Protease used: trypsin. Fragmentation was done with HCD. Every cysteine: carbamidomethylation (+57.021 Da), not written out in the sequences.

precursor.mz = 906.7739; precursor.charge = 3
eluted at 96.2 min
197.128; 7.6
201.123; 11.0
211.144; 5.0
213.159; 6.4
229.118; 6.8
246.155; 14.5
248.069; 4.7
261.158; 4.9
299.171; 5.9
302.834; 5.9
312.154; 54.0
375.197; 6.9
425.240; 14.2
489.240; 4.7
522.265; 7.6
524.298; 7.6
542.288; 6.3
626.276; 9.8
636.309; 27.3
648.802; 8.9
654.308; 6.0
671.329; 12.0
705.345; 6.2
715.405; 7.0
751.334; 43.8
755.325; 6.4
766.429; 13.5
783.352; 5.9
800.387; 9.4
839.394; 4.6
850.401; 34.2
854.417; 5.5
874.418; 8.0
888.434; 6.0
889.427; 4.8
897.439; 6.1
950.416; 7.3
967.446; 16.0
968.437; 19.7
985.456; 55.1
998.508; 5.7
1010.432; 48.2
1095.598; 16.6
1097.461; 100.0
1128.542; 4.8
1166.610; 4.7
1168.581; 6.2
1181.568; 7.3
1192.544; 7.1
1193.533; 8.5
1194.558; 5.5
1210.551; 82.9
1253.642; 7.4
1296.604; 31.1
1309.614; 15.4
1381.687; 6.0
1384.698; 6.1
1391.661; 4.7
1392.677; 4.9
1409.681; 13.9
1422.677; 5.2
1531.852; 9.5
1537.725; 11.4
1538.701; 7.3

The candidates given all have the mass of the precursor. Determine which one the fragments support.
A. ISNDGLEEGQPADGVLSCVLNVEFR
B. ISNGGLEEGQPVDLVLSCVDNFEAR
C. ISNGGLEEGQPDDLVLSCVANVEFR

Candidate B. Matched fragment ions of the b and y series: 1 for A, 18 for B and 5 for C.

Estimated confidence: 99%
Peak identities: int. PV (197.128), b2 (201.123), int. LV (213.159), int. DL (229.118), y2 (246.155), int. SC (248.069), int. PVD (312.154), y3 (375.197), int. PVDL (425.240), y4 (522.265), b6 (542.288), y5 (636.309), b7-NH3 (654.308), b7 (671.329), y6 (751.334), b8-NH3 (783.352), b9-H2O (839.394), y7 (850.401), b10-H2O (967.446), b10-NH3 (968.437), b10 (985.456), y8 (1010.432), y9 (1097.461), b12 (1181.568), y10-H2O (1192.544), y10 (1210.551), b13 (1296.604), y11 (1309.614), a14 (1381.687), b14-H2O (1391.661), b14 (1409.681), y13 (1537.725)